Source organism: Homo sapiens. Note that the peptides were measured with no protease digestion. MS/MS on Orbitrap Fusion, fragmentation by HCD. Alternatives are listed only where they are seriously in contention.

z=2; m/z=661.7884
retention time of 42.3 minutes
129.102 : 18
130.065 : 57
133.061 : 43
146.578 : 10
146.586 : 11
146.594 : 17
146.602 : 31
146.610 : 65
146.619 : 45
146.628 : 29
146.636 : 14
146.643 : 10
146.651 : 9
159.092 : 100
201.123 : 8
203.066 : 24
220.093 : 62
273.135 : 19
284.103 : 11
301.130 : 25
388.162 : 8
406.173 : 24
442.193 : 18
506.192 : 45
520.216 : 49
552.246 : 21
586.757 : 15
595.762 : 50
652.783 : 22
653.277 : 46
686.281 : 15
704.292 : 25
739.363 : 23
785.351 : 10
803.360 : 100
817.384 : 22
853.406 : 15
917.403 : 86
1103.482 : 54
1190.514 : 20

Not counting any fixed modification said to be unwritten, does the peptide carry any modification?
Yes. Present: oxidation on M2.

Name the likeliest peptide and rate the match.
KM(ox)DDPTVNWSN
Posterior probability: 99%
Also possible: none

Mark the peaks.
y1+ 133.061; y2+ 220.093; y3+ 406.173; y4+ 520.216; y7+ 817.384; b4+ 506.192; b6+ 704.292; b7+ 803.360; b8+ 917.403; b9+ 1103.482; b9++ 552.246; b10+ 1190.514; b10++ 595.762; y2-NH3+ 203.066; y3-H2O+ 388.162; b4-CH4SO+ 442.193; b6-H2O+ 686.281; b7-CH4SO+ 739.363; b7-H2O+ 785.351; b8-CH4SO+ 853.406; b10-H2O++ 586.757; p-H2O++ 652.783; p-NH3++ 653.277; internal TV 201.123; internal NW-CO 273.135; internal NW 301.130; Imm-W 159.092

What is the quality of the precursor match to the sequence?
Theory gives m/z 661.7877; the error is then +1.0 ppm.

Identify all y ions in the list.
y1, y2, y3, y4 and y7.

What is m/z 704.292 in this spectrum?
The ion b6+ accounts for m/z 704.292: the first 6 residues (KMDDPT), charge 1+.